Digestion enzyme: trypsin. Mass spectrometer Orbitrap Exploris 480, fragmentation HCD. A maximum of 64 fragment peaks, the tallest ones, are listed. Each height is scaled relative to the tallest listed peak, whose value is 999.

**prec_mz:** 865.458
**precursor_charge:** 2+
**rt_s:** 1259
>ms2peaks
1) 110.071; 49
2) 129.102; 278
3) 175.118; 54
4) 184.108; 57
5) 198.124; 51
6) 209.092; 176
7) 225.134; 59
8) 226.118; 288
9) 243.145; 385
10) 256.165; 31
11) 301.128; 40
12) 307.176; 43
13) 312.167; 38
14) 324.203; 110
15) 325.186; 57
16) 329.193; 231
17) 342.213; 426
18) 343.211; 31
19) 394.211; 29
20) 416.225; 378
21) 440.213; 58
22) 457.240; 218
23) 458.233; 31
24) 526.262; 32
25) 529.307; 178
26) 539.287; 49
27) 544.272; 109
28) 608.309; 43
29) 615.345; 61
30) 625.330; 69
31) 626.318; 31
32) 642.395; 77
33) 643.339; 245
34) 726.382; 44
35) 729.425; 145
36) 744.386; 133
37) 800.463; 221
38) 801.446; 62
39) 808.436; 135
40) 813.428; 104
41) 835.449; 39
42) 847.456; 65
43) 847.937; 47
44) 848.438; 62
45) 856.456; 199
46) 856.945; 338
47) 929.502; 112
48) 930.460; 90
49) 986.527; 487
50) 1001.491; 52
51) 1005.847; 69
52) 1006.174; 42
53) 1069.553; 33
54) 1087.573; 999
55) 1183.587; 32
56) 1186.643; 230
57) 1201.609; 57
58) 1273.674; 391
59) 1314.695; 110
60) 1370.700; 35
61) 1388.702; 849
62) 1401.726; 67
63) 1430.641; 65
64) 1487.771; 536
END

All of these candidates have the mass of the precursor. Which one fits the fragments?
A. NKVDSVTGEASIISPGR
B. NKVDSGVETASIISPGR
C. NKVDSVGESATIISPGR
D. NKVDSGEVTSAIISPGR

(A)
Tally of matched b and y ions: 26 for A, 22 for B, 20 for C and 20 for D.

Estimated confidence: near certain
Annotation: 175.118 = y1 | 225.134 = b2-H2O | 226.118 = b2-NH3 | 243.145 = b2 | 312.167 = y3-NH3 | 324.203 = b3-H2O | 325.186 = b3-NH3 | 329.193 = y3 | 342.213 = b3 | 416.225 = y4 | 440.213 = b4-NH3 | 457.240 = b4 | 526.262 = b5-H2O | 529.307 = y5 | 544.272 = b5 | 615.345 = a6 | 625.330 = b6-H2O | 626.318 = b6-NH3 | 642.395 = y6 | 643.339 = b6 | 726.382 = b7-H2O | 729.425 = y7 | 744.386 = b7 | 800.463 = y8 | 808.436 = y16(2+) | 856.456 = precursor-H2O(2+) | 856.945 = precursor-NH3(2+) | 929.502 = y9 | 930.460 = b9 | 986.527 = y10 | 1001.491 = b10 | 1087.573 = y11 | 1183.587 = b12-H2O | 1186.643 = y12 | 1201.609 = b12 | 1273.674 = y13 | 1314.695 = b13 | 1370.700 = y14-H2O | 1388.702 = y14 | 1401.726 = b14 | 1487.771 = y15